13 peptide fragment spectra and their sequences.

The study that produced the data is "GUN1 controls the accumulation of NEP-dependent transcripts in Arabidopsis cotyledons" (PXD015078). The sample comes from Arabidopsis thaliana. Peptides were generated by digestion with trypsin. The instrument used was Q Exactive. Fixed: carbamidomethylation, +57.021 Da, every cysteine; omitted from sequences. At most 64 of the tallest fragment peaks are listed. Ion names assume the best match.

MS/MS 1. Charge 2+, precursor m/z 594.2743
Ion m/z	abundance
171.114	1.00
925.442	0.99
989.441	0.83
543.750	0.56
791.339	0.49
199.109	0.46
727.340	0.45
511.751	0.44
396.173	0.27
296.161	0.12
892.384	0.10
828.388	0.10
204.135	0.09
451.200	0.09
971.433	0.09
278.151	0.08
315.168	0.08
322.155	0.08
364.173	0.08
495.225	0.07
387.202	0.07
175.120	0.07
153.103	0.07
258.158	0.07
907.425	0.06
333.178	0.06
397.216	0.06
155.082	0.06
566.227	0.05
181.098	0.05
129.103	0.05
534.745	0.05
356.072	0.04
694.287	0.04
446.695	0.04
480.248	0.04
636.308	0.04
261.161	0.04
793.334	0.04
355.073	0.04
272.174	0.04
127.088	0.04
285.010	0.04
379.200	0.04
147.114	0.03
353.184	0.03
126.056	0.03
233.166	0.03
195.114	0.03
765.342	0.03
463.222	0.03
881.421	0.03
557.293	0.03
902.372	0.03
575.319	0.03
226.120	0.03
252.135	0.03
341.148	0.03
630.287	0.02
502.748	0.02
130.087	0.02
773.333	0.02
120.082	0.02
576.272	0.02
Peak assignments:
a2 171.11
y1 175.12
b2-H2O 181.10
int PP 195.11
b2 199.11
int PQ 226.12
y2-CH4SO 258.16
b3-H2O 278.15
b3 296.16
y2 322.16
int PQD 341.15
y6-CH4SO++ 364.17
b4-H2O 379.20
y3-CH4SO 387.20
y6++ 396.17
y7++ 446.70
y3 451.20
y8-CH4SO++ 463.22
y8++ 495.23
y9-CH4SO++ 511.75
y9-H2O++ 534.75
y9++ 543.75
y4 566.23
y5-CH4SO 630.29
y5 694.29
y6-CH4SO 727.34
y6-H2O 773.33
y6 791.34
y7-CH4SO 828.39
y7 892.38
y8-CH4SO 925.44
y8-H2O 971.43
y8 989.44
Suggested sequence: TPPTPQDEM(ox)R, 99%
Matched intensity: 84%
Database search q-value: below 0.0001

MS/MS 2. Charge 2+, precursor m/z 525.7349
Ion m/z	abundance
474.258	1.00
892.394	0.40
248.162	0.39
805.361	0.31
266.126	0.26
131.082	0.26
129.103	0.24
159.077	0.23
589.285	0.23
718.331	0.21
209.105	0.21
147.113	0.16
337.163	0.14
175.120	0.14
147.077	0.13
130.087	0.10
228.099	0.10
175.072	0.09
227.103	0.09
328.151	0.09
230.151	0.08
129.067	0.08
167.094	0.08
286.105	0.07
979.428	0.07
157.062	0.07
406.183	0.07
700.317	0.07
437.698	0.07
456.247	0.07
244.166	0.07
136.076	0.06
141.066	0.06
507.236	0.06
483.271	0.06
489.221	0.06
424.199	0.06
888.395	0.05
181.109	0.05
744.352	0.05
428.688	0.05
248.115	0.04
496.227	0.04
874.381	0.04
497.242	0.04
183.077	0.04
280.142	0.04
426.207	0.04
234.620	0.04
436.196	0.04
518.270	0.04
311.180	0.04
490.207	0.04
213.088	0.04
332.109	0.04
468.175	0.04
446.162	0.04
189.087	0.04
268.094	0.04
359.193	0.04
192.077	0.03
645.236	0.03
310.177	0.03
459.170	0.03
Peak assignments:
y1-H2O 129.10
y1-NH3 130.09
a2 131.08
b2-H2O 141.07
int SS-CO 147.08
y1 147.11
int SS-H2O 157.06
b2 159.08
int SS 175.07
int DP 213.09
int PE 227.10
b3-H2O 228.10
y2-H2O 230.15
y2 248.16
int PET 328.15
int SED 332.11
y3-H2O 359.19
y8-H2O++ 437.70
y4-H2O 456.25
y4 474.26
y5 589.29
y6-H2O 700.32
y6 718.33
y7 805.36
y8-H2O 874.38
y8 892.39
y9 979.43
Suggested sequence: ASSSEDPETK, 99%
Matched intensity: 67%
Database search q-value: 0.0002

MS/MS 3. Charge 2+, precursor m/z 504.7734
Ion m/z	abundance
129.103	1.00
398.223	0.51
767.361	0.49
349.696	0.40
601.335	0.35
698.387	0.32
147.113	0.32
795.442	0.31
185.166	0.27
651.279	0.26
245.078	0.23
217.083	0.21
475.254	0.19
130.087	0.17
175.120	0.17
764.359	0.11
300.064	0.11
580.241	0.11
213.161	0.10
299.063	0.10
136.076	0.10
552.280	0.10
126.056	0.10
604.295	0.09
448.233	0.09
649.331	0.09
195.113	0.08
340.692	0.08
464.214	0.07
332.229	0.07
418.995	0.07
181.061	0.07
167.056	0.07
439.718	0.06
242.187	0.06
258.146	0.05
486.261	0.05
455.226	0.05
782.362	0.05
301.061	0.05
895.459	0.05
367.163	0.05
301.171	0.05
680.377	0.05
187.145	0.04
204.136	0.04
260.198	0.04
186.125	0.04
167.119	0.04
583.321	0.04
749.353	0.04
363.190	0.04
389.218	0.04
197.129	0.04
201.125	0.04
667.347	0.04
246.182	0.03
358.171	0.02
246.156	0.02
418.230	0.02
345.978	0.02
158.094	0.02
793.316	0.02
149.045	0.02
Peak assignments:
y1-H2O 129.10
y1-NH3 130.09
imm. Y 136.08
y1 147.11
b2 242.19
y4 418.23
y8-NH3++ 439.72
y8++ 448.23
y5 475.25
y6 604.30
y7-H2O 749.35
y7 767.36
y8 895.46
Suggested sequence: IKYEGPSSK, 99%
Matched intensity: 33%
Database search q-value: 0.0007

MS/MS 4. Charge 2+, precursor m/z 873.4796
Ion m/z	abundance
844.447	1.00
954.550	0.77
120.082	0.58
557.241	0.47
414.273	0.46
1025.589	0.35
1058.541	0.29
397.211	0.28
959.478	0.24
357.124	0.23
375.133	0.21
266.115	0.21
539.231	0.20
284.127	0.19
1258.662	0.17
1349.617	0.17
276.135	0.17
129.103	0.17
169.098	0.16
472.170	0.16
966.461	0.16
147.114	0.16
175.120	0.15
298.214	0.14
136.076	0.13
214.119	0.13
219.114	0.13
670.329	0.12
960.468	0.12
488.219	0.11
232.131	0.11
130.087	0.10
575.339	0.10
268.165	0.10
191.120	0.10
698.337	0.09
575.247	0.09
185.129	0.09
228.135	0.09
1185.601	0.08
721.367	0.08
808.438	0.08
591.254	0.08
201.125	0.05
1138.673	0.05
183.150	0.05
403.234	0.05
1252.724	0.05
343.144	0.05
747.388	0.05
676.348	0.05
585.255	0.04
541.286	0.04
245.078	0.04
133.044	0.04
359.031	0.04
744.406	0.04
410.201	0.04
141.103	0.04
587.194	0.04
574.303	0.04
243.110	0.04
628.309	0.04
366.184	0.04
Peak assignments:
imm. F 120.08
y1-H2O 129.10
y1-NH3 130.09
imm. C(cam) 133.04
y1 147.11
a2 191.12
b2 219.11
int PLG 268.17
b3 366.18
y4 414.27
int PLGCL 541.29
b5-NH3 591.25
b6 721.37
y7 744.41
y9 954.55
y10 1025.59
y11 1138.67
y12 1252.72
Suggested sequence: FAFQNLAPLGCLPAVK, 99%
Matched intensity: 34%
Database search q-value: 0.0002

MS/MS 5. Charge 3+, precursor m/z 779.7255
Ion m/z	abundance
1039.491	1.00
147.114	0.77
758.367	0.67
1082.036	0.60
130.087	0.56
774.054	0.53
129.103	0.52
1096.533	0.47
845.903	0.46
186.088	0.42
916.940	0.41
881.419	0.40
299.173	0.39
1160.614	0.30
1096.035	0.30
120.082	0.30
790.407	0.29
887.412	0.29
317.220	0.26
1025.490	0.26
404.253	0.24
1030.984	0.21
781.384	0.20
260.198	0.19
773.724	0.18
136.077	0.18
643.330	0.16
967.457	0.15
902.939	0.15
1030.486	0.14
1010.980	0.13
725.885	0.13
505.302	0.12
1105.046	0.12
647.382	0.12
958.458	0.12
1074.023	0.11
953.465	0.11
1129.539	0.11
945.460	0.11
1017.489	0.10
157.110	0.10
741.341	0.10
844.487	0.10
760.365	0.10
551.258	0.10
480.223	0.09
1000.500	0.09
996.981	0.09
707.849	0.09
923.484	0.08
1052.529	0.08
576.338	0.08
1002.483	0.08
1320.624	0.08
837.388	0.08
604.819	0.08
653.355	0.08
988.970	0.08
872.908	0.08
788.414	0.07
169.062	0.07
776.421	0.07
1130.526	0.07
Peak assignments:
imm. F 120.08
y1-H2O 129.10
y1-NH3 130.09
y1 147.11
y2 260.20
y3 317.22
y4 404.25
y5 505.30
y6 576.34
y11++ 604.82
y7 647.38
b11++ 707.85
y13++ 725.89
b6-NH3 741.34
b6 758.37
prec-H2O+++ 773.72
prec-NH3+++ 774.05
y8 776.42
b12++ 781.38
y14++ 790.41
b13-NH3++ 837.39
b13++ 845.90
b14-NH3++ 872.91
b14++ 881.42
b7 887.41
b15++ 916.94
y9 923.48
b16-H2O++ 958.46
b16++ 967.46
b8 1000.50
b17++ 1010.98
b18-H2O++ 1030.49
b18-NH3++ 1030.98
b18++ 1039.49
y10 1052.53
y19-H2O++ 1082.04
b19++ 1096.04
b19++ iso1 1096.53
b9 1129.54
Suggested sequence: RQNMLDEIEREFEAATSGLK, 99%
Matched intensity: 75%
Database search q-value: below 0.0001

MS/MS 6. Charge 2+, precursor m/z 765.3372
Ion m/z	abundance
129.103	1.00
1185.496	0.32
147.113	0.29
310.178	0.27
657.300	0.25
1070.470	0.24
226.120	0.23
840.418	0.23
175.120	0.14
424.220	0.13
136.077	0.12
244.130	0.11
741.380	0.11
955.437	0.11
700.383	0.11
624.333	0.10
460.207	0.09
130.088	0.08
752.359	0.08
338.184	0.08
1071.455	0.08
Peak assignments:
y1-H2O 129.10
y1-NH3 130.09
imm. Y 136.08
y1 147.11
int DK 244.13
y2 310.18
y3 424.22
b4 460.21
y5 624.33
y11++ 657.30
y7 840.42
y8 955.44
y9 1070.47
y10 1185.50
Suggested sequence: TDKDDDTDSLNYK, 99%
Matched intensity: 80%
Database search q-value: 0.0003

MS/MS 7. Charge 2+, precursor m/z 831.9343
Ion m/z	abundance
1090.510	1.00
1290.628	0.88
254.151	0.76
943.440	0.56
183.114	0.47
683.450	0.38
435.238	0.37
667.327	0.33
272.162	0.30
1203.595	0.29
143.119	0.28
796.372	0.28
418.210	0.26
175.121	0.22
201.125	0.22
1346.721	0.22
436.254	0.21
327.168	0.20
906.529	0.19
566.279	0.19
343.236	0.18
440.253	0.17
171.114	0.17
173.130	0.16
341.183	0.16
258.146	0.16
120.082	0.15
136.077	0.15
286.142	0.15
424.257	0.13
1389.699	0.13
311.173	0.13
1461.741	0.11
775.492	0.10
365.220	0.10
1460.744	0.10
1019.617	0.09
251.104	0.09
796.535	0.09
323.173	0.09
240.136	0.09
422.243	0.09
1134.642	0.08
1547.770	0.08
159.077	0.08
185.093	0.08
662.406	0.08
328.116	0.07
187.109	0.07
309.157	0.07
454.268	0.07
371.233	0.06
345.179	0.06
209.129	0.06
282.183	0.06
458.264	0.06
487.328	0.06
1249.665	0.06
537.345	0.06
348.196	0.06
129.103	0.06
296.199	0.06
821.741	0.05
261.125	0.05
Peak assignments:
imm. F 120.08
y1 175.12
b2-H2O 185.09
y5 662.41
y6 775.49
y7 906.53
y8 1019.62
y9 1134.64
y10 1249.67
y11 1346.72
y12 1460.74
y12 iso1 1461.74
Suggested sequence: TTNPDDIMLNFIIR, 90%
Matched intensity: 13%
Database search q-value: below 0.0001

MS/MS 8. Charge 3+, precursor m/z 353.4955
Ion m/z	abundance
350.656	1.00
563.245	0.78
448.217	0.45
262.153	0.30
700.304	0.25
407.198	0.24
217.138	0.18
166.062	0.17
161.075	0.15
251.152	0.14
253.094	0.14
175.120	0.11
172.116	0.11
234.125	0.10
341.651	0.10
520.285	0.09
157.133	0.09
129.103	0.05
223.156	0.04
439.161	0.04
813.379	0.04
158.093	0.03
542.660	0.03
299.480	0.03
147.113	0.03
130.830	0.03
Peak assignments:
y1-NH3 158.09
y1 175.12
int IH-CO 223.16
int IH 251.15
int HD 253.09
y2 262.15
y6-H2O++ 341.65
y6++ 350.66
y7++ 407.20
int HDGE 439.16
y4 448.22
y5 563.25
y6 700.30
Suggested sequence: GGMIHDGESR, 99%
Matched intensity: 77%
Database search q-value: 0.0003

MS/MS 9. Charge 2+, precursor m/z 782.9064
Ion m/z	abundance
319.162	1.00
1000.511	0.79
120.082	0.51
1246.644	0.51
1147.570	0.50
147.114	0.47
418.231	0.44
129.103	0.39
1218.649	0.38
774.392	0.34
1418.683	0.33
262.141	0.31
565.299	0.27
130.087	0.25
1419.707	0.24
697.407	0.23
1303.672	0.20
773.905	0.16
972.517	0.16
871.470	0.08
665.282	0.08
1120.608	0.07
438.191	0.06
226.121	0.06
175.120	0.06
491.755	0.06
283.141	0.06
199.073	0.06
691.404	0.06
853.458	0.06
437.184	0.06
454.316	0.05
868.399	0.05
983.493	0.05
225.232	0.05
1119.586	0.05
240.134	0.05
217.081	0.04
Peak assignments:
imm. F 120.08
y1-H2O 129.10
y1-NH3 130.09
y1 147.11
int ES-H2O 199.07
int ES 217.08
y2 262.14
y3 319.16
y4 418.23
b4 454.32
b9-H2O++ 491.76
y5 565.30
b6 697.41
prec-H2O++ 773.91
prec-NH3++ 774.39
b8-H2O 853.46
y8 868.40
b8 871.47
a9 972.52
b9-NH3 983.49
b9 1000.51
a10 1119.59
b10 1147.57
a11 1218.65
b11 1246.64
b12 1303.67
b13 1418.68
Suggested sequence: RAILNESSEFVGDK, 99%
Matched intensity: 90%
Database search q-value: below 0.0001
Species: Arabidopsis thaliana

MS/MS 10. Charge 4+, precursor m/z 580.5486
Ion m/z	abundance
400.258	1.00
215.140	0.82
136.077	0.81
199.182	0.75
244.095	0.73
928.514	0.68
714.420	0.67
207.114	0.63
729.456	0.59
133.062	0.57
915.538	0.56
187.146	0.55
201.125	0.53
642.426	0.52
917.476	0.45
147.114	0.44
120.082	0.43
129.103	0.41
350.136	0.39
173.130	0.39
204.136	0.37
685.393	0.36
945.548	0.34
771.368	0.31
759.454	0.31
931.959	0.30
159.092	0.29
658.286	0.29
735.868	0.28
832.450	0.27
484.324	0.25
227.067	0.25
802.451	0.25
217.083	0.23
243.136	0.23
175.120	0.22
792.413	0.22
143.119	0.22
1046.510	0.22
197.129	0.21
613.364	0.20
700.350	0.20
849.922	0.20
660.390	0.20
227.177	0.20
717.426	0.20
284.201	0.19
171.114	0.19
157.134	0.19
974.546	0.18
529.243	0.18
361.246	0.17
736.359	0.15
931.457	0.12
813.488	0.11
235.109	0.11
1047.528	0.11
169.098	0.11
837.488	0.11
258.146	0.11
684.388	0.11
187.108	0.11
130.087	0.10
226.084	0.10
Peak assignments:
imm. Y 136.08
y1 175.12
b3 258.15
y12++ 700.35
y13++ 735.87
b7 736.36
y14++ 792.41
y7 837.49
y15++ 849.92
y16++ 931.46
b18-H2O++ 931.96
y8 974.55
Suggested sequence: SGLTVYDIACGAHHTALLTYR, 90%
Matched intensity: 14%
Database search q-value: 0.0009

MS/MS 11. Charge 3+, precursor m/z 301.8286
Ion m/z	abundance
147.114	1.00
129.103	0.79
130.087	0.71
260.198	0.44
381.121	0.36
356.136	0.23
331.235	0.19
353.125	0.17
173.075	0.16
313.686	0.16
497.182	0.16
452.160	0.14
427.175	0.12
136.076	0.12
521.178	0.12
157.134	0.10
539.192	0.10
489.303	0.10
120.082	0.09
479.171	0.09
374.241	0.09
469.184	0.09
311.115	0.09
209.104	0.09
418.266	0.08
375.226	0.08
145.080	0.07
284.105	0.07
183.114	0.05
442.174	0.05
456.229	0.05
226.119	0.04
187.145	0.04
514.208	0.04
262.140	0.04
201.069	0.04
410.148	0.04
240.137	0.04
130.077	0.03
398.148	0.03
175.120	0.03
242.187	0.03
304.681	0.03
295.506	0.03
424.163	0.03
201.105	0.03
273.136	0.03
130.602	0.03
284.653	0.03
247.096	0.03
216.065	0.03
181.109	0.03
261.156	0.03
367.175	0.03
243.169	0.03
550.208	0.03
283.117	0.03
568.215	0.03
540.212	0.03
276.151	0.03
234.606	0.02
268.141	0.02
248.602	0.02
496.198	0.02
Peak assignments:
y1-H2O 129.10
y1-NH3 130.09
y2++ 130.60
imm. Y 136.08
y1 147.11
int HA-CO 181.11
int HA 209.10
b4-H2O++ 234.61
y2-H2O 242.19
y2-NH3 243.17
y2 260.20
y6-H2O++ 304.68
y6++ 313.69
y3 331.24
int HASA 367.18
b3-NH3 398.15
y4 418.27
b4-NH3 469.18
y5 489.30
Suggested sequence: NYHASAIK, 99%
Matched intensity: 56%
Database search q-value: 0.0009

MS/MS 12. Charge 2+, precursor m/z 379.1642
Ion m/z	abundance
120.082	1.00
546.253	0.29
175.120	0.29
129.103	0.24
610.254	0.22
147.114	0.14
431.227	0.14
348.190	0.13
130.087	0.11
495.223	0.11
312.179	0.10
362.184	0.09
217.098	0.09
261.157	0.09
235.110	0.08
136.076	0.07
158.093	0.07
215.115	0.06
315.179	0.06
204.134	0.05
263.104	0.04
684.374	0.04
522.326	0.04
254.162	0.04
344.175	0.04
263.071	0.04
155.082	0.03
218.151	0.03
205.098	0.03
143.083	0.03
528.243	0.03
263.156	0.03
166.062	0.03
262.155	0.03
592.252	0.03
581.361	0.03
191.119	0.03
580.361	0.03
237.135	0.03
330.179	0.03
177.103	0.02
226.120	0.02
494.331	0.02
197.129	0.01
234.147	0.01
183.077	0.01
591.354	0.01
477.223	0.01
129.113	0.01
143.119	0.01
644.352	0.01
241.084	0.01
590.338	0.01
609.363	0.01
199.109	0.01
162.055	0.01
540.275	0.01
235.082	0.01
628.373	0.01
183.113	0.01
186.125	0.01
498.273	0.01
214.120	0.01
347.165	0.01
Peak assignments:
imm. F 120.08
y1-H2O 129.10
y1-NH3 130.09
y1 147.11
y2-H2O 186.13
y2 204.13
a2 235.11
y3 261.16
int DM(ox) 263.07
b2 263.10
y4-H2O 330.18
prec-CH4SO++ 347.17
y4 348.19
y5-CH4SO 431.23
y5 495.22
y6-CH4SO 546.25
y6 610.25
Suggested sequence: FDM(ox)SGGK, 99%
Matched intensity: 62%
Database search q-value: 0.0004

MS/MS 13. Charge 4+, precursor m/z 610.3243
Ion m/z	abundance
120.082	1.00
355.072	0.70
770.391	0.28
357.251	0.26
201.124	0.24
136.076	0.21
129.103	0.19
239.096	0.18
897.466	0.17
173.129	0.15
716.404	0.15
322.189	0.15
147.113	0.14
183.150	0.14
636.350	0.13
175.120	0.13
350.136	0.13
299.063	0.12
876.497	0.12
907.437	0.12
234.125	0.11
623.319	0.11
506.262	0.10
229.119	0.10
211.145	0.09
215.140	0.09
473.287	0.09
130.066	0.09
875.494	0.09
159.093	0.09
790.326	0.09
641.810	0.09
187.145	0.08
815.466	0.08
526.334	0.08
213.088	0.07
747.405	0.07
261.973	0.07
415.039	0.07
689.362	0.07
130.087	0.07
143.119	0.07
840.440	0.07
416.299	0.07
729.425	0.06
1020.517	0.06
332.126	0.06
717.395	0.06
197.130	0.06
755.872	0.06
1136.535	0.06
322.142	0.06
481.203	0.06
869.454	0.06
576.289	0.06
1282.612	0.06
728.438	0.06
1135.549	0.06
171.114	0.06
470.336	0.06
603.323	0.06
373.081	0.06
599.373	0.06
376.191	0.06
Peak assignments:
imm. F 120.08
y1-H2O 129.10
y1-NH3 130.09
imm. Y 136.08
y1 147.11
b2-NH3 211.15
y3 416.30
b4 506.26
b5 603.32
y10++ 641.81
b6 716.40
y6 747.41
y12++ 755.87
b7 815.47
y7 907.44
y8 1020.52
y9 1135.55
y10 1282.61
Suggested sequence: KVDYPLVLDIFDLCSEDLRK, 99%
Matched intensity: 34%
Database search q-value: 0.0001